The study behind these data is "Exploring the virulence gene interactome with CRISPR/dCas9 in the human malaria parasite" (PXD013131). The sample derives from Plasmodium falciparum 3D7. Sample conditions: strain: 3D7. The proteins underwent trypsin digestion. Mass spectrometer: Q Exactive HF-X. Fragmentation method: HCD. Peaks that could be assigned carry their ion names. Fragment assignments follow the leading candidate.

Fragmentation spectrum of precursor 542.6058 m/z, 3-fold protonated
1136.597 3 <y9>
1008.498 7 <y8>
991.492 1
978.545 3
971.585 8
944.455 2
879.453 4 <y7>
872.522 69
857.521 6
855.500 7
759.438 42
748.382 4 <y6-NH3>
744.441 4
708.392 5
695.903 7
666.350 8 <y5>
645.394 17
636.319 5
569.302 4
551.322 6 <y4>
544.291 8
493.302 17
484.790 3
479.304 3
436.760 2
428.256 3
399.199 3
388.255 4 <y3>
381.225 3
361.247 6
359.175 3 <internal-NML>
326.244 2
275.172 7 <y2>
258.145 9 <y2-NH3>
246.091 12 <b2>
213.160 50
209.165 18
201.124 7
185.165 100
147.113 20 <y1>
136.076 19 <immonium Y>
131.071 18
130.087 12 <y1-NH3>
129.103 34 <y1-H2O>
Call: MNMLKENVDYIQK
How sure: 99%
Runners-up: nothing close
Precursor mass error: +0.2 ppm
Bond coverage: 9 of 12
Source protein: Merozoite surface protein 9 (MSP9, Q8I5D2)
Position in protein: 162-174
Protein's organism: Plasmodium falciparum
Observed mass: 1624.796 Da
Order not shown by the fragments: M1-N2, M3-L4, N7-V8